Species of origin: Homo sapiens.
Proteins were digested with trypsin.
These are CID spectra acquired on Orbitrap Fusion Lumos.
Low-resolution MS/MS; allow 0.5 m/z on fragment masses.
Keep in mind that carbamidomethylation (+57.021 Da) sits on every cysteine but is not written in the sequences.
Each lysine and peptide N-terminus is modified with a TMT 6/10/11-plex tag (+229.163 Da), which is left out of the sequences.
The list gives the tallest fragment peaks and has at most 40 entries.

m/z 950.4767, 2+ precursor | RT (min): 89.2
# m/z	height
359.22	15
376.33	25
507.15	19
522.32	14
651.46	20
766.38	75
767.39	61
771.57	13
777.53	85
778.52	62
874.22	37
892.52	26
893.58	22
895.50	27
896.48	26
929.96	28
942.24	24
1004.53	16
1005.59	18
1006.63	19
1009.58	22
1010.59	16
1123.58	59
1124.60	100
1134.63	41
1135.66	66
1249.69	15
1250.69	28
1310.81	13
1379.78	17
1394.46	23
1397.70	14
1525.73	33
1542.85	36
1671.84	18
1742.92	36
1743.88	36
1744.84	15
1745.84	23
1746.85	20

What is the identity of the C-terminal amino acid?
K, lysine.

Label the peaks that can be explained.
m/z 359.22: b1
m/z 376.33: y1
m/z 522.32: b2
m/z 651.46: b3
m/z 766.38: b4
m/z 771.57: y10++
m/z 777.53: y4
m/z 892.52: y5
m/z 895.50: b5
m/z 1005.59: y6
m/z 1123.58: b7
m/z 1134.63: y7
m/z 1249.69: y8

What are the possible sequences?
EYEDEIDCLQK
Confidence: 99%

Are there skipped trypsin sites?
No missed cleavages.

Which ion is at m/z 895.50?
The identity of the m/z 895.50 peak is b5: the first 5 residues (EYEDE), charge 1+.

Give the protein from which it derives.
ORC ubiquitin ligase 1 (OBI1, Q5W0B1), residues 98 to 108.

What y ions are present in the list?
y1, y4, y5, y6, y7, y8 and y10.